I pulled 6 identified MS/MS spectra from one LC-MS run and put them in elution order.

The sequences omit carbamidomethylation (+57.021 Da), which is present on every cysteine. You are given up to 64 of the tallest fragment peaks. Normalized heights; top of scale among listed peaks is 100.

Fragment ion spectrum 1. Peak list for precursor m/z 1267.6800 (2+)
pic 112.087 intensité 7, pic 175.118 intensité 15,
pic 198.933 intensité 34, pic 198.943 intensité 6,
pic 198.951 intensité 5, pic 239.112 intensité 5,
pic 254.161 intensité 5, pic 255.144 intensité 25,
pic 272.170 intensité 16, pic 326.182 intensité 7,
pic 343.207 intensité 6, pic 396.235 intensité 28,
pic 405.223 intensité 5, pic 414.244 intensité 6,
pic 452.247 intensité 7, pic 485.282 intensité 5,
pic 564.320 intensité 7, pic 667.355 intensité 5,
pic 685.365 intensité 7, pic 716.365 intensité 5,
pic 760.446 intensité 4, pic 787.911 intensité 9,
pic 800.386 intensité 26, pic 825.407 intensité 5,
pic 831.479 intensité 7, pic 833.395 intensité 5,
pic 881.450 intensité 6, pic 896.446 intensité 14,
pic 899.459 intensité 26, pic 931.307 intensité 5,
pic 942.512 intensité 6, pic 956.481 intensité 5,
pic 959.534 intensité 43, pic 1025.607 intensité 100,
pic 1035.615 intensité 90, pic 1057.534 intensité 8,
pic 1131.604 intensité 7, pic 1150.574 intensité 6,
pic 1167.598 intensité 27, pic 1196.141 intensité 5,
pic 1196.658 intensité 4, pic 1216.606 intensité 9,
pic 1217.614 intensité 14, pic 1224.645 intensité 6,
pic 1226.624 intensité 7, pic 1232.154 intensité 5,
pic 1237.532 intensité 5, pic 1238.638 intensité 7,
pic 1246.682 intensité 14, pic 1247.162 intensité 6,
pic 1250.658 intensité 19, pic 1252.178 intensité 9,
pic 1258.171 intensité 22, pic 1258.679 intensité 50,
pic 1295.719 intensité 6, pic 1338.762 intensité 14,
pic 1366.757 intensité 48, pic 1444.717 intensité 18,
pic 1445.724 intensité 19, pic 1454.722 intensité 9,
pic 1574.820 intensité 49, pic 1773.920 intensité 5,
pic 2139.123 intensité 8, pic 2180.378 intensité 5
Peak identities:
m/z 175.118: y1
m/z 272.170: y2
m/z 343.207: y3
m/z 414.244: y4
m/z 485.282: y5
m/z 716.365: y8
m/z 1167.598: y13
m/z 1238.638: y14
m/z 1574.820: y18
m/z 787.911: y18(2+)
m/z 1773.920: y20
m/z 1196.141: y26(2+)
m/z 396.235: b4
m/z 564.320: b6
m/z 760.446: b8
m/z 831.479: b9
m/z 959.534: b10
m/z 1295.719: b14
m/z 1366.757: b15
m/z 1131.604: b26(2+)
m/z 254.161: y2-H2O
m/z 255.144: y2-NH3
m/z 326.182: y3-NH3
m/z 956.481: y11-NH3
m/z 1150.574: y13-NH3
m/z 942.512: b10-NH3
m/z 1338.762: a15
m/z 1258.171: prec-H2O(2+)
m/z 1258.679: prec-NH3(2+)
m/z 452.247: int PPSAV
m/z 112.087: R-NH3 immonium
Candidate peptides:
- AAPRPAPVAQPPAAAPPSAVGSSAAAPR at M+1 - high, 90%
Monoisotopic mass: 2532.3561 Da | Precursor neutral mass: 2533.345 Da (M+1 peak)

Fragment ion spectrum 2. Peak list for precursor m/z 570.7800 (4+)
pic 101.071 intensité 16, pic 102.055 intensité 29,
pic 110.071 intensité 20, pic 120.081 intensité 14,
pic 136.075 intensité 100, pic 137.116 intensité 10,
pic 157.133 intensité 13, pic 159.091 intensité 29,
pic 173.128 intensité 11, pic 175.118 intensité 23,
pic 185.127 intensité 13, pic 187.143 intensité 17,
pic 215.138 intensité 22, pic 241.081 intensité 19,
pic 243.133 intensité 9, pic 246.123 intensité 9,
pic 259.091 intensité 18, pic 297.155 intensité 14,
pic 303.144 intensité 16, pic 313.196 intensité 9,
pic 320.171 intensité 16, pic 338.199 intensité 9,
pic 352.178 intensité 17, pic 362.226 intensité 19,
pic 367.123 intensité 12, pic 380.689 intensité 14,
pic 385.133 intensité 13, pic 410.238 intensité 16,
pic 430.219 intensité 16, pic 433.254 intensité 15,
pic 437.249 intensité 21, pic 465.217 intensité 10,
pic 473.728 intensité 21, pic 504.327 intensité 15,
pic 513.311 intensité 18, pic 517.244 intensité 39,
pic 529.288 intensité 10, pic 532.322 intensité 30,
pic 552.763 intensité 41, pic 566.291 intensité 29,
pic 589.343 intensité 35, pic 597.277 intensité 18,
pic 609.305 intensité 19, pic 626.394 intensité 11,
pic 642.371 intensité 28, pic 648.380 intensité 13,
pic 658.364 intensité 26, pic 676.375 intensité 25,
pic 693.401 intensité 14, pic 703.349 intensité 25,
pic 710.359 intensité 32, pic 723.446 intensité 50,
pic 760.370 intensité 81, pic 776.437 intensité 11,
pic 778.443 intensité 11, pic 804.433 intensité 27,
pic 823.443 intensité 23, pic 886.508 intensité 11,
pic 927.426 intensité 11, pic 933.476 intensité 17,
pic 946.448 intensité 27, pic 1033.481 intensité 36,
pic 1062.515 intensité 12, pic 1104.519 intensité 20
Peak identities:
m/z 175.118: y1
m/z 437.249: y3
m/z 566.291: y4
m/z 703.349: y5
m/z 352.178: y5(2+)
m/z 760.370: y6
m/z 380.689: y6(2+)
m/z 946.448: y7
m/z 473.728: y7(2+)
m/z 1033.481: y8
m/z 517.244: y8(2+)
m/z 1104.519: y9
m/z 552.763: y9(2+)
m/z 609.305: y10(2+)
m/z 320.171: b2
m/z 433.254: b3
m/z 532.322: b4
m/z 589.343: b5
m/z 676.375: b6
m/z 804.433: b7
m/z 933.476: b8
m/z 1062.515: b9
m/z 465.217: y7-NH3(2+)
m/z 303.144: b2-NH3
m/z 658.364: b6-H2O
m/z 504.327: a4
m/z 648.380: a6
m/z 776.437: a7
m/z 157.133: int LA-CO
m/z 185.127: int LA
m/z 215.138: int EL-CO
m/z 241.081: int EE-H2O
m/z 243.133: int EL
m/z 259.091: int EE
m/z 101.071: Q immonium
m/z 102.055: E immonium
m/z 110.071: H immonium
m/z 136.075: Y immonium
m/z 159.091: W immonium
Candidate peptides:
- YRLVGSQEELASWGHEYVR at M+1 - high, 90%
Monoisotopic mass: 2278.1131 Da | Precursor neutral mass: 2279.091 Da (M+1 peak)

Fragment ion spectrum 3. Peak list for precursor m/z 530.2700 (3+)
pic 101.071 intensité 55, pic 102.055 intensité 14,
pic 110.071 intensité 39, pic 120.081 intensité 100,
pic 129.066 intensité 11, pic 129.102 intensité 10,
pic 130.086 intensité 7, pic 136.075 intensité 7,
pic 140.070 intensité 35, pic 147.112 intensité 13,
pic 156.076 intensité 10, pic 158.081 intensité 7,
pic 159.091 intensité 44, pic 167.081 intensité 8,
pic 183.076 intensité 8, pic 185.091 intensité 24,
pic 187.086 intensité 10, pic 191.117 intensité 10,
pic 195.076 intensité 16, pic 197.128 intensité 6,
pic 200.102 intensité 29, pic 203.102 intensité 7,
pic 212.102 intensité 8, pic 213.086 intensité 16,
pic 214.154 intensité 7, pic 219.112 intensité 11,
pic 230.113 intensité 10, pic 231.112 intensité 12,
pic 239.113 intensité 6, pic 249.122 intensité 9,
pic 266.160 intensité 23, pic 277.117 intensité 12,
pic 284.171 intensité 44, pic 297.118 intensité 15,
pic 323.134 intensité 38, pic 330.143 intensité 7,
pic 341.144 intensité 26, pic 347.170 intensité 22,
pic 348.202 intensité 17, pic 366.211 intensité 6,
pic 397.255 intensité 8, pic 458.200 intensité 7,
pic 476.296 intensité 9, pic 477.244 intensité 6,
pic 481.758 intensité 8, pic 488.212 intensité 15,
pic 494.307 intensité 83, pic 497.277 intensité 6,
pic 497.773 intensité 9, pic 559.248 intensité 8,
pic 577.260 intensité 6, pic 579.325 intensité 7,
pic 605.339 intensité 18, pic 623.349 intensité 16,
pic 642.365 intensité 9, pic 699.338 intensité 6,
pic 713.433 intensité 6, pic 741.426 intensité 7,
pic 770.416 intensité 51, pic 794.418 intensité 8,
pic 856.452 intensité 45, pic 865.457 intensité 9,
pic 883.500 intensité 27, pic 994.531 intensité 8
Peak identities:
m/z 147.112: y1
m/z 284.171: y2
m/z 397.255: y3
m/z 494.307: y4
m/z 623.349: y5
m/z 770.416: y6
m/z 883.500: y7
m/z 577.260: b5
m/z 129.102: y1-H2O
m/z 130.086: y1-NH3
m/z 266.160: y2-H2O
m/z 476.296: y4-H2O
m/z 605.339: y5-H2O
m/z 994.531: y8-H2O
m/z 497.773: y8-H2O(2+)
m/z 213.086: b2-H2O
m/z 341.144: b3-H2O
m/z 488.212: b4-H2O
m/z 559.248: b5-H2O
m/z 102.055: a1
m/z 203.102: a2
m/z 191.117: int FA-CO
m/z 212.102: int TQ-H2O
m/z 219.112: int FA
m/z 230.113: int TQ
m/z 249.122: int FE-CO
m/z 277.117: int FE
m/z 347.170: int QFA
m/z 348.202: int PLH
m/z 477.244: int EPLH
m/z 101.071: Q immonium
m/z 110.071: H immonium
m/z 120.081: F immonium
Candidate peptides:
- ETQFAQ[Deamidated]IFEPLHK - high, 95%
Monoisotopic mass: 1587.7933 Da | Precursor neutral mass: 1587.788 Da

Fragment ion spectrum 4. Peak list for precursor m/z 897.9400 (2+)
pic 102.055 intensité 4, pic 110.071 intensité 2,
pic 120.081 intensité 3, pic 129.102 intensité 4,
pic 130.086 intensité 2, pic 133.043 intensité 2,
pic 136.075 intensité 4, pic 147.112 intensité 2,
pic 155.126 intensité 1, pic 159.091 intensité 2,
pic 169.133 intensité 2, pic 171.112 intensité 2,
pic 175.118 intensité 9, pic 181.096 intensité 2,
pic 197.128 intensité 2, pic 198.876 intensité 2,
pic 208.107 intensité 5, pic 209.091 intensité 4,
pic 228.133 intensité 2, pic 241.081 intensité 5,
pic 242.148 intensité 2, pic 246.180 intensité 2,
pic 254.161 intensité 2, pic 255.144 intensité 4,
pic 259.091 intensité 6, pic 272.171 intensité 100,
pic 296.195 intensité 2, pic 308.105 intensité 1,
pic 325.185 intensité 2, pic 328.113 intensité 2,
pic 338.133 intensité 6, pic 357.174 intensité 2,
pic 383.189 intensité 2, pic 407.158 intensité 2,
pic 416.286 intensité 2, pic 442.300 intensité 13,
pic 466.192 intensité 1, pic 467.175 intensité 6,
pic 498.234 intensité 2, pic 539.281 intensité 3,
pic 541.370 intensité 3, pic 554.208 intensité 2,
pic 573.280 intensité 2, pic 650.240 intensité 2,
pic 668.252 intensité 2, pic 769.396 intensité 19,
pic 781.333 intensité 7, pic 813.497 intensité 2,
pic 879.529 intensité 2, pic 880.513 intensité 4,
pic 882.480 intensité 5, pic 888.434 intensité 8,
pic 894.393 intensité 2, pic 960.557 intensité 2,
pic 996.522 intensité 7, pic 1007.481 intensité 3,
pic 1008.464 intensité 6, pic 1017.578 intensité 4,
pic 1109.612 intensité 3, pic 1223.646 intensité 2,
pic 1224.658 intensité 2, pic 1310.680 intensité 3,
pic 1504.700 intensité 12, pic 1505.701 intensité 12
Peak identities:
m/z 175.118: y1
m/z 272.171: y2
m/z 573.280: y4
m/z 769.396: y6
m/z 882.480: y7
m/z 996.522: y8
m/z 1109.612: y9
m/z 1223.646: y10
m/z 1310.680: y11
m/z 254.161: y2-H2O
m/z 255.144: y2-NH3
m/z 208.107: b2-H2O
m/z 209.091: b2-NH3
m/z 338.133: b3-NH3
m/z 466.192: b4-H2O
m/z 467.175: b4-NH3
m/z 554.208: b5-NH3
m/z 668.252: b6-NH3
m/z 781.333: b7-NH3
m/z 894.393: b8-H2O
m/z 1007.481: b9-H2O
m/z 1008.464: b9-NH3
m/z 1504.700: b13-H2O
m/z 888.434: prec-H2O(2+)
m/z 169.133: int PV-CO
m/z 197.128: int PV
m/z 228.133: int NL
m/z 241.081: int EE-H2O
m/z 259.091: int EE
m/z 325.185: int NLP
m/z 498.234: int PVWD
m/z 102.055: E immonium
m/z 159.091: W immonium
m/z 1224.658: y10 isotope
m/z 1505.701: b13-H2O isotope
Candidate peptides:
- QPEESNLNLPVWDPR at M+1 - high, 90%
Monoisotopic mass: 1792.8744 Da | Precursor neutral mass: 1793.865 Da (M+1 peak)

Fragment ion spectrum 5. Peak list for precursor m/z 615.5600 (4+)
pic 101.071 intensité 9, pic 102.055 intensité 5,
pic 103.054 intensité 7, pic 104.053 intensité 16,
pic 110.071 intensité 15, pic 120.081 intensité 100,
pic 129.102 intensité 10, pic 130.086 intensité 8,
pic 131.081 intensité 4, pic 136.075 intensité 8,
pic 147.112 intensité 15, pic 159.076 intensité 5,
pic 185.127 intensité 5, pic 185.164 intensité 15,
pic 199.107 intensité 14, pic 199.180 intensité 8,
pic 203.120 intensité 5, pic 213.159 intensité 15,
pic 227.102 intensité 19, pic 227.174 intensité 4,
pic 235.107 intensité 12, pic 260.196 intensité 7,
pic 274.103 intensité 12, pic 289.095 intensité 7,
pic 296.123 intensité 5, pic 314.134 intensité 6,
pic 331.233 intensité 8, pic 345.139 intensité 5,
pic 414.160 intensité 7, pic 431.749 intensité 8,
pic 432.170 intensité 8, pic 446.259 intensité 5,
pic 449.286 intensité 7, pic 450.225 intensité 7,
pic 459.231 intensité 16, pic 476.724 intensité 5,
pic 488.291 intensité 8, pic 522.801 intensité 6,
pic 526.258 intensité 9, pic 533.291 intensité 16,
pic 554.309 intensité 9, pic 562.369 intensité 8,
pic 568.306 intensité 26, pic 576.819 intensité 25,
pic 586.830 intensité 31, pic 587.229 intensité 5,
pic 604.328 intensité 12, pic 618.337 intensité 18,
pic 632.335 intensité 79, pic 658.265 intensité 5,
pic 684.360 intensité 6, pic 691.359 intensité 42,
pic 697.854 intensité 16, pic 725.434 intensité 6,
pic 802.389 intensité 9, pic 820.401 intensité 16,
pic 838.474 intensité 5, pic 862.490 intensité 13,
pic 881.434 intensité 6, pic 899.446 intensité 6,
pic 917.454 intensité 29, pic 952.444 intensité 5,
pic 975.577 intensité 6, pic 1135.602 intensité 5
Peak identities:
m/z 147.112: y1
m/z 260.196: y2
m/z 331.233: y3
m/z 446.259: y4
m/z 533.291: y5
m/z 604.328: y6
m/z 691.359: y7
m/z 820.401: y8
m/z 917.454: y9
m/z 459.231: y9(2+)
m/z 213.159: b2
m/z 449.286: b4
m/z 562.369: b5
m/z 725.434: b6
m/z 862.490: b7
m/z 431.749: b7(2+)
m/z 975.577: b8
m/z 488.291: b8(2+)
m/z 1135.602: b9
m/z 568.306: b9(2+)
m/z 632.335: b10(2+)
m/z 697.854: b11(2+)
m/z 129.102: y1-H2O
m/z 130.086: y1-NH3
m/z 802.389: y8-H2O
m/z 899.446: y9-H2O
m/z 450.225: y9-H2O(2+)
m/z 185.164: a2
m/z 131.081: int SA-CO
m/z 159.076: int SA
m/z 185.127: int AI
m/z 199.107: int PE-CO
m/z 227.102: int PE
m/z 274.103: int ASD
m/z 289.095: int CQ
m/z 296.123: int PES-H2O
m/z 314.134: int PES
m/z 345.139: int ASDA
m/z 587.229: int PESASD
m/z 101.071: Q immonium
m/z 102.055: E immonium
m/z 104.053: M immonium
m/z 110.071: H immonium
m/z 120.081: F immonium
m/z 136.075: Y immonium
Candidate peptides:
- LVVHLYHLCQMFPESASDAIK at M+1 - high, 90%
Monoisotopic mass: 2457.2185 Da | Precursor neutral mass: 2458.211 Da (M+1 peak)

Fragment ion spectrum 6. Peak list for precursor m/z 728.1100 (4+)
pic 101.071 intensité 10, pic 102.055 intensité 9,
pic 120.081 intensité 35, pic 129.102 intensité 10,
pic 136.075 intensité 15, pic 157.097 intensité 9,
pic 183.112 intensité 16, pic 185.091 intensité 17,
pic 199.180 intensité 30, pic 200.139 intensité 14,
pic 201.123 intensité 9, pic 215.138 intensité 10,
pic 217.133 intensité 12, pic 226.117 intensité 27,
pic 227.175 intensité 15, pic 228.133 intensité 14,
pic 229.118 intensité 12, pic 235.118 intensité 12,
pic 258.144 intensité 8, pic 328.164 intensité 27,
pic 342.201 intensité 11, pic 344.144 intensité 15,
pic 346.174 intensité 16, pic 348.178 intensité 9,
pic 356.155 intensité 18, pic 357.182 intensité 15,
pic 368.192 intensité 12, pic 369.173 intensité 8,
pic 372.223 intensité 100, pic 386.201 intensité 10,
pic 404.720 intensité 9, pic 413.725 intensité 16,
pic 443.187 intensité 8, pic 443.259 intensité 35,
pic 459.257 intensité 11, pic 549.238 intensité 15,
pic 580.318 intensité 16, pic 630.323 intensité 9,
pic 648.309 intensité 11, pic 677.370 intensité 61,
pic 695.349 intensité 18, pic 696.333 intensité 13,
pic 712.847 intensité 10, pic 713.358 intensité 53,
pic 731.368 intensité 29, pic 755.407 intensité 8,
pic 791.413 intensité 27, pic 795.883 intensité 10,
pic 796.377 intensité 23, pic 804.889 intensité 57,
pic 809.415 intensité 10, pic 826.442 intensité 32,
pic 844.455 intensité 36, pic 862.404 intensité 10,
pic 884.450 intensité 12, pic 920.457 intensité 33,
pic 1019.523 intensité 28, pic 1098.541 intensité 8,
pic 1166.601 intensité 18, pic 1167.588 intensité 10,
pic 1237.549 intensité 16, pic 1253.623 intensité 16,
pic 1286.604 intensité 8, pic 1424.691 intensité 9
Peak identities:
m/z 372.223: y3
m/z 443.259: y4
m/z 580.318: y5
m/z 677.370: y6
m/z 791.413: y7
m/z 920.457: y8
m/z 1019.523: y9
m/z 1166.601: y10
m/z 1253.623: y11
m/z 1424.691: y13
m/z 712.847: y13(2+)
m/z 804.889: y15(2+)
m/z 862.404: y16(2+)
m/z 228.133: b2
m/z 386.201: b4
m/z 630.323: b6
m/z 731.368: b7
m/z 844.455: b8
m/z 129.102: y1-H2O
m/z 258.144: y2-NH3
m/z 795.883: y15-H2O(2+)
m/z 796.377: y15-NH3(2+)
m/z 368.192: b4-H2O
m/z 369.173: b4-NH3
m/z 713.358: b7-H2O
m/z 826.442: b8-H2O
m/z 101.071: a1
m/z 200.139: a2
m/z 157.097: int SP-CO
m/z 185.091: int SP
m/z 199.180: int LI-CO
m/z 201.123: int ID-CO
m/z 215.138: int TL
m/z 226.117: int PQ
m/z 227.175: int LI
m/z 229.118: int ID
m/z 235.118: int PH
m/z 328.164: int PFT-H2O
m/z 342.201: int IID
m/z 344.144: int IDD
m/z 346.174: int PFT
m/z 356.155: int PSGN
m/z 443.187: int PSGNS
m/z 459.257: int PFTL
m/z 102.055: E immonium
m/z 120.081: F immonium
Candidate peptides:
- QVASPFTLIIDDPSGNSFVENPHAPQK at M+1 - high, 90%
Monoisotopic mass: 2907.4403 Da | Precursor neutral mass: 2908.411 Da (M+1 peak)

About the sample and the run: The sample originates from Homo sapiens. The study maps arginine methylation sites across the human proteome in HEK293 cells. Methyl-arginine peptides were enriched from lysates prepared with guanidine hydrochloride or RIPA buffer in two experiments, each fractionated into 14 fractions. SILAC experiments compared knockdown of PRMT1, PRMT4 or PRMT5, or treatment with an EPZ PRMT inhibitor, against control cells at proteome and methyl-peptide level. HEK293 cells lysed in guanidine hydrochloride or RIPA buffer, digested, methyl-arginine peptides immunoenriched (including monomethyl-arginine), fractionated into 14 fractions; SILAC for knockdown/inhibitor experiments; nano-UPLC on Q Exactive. Recorded for this sample: strain: HEK293; material: cells; extract: total proteome; method: SILAC labelling; fraction: 09. For digestion, trypsin was used. How were the ions fragmented? By HCD.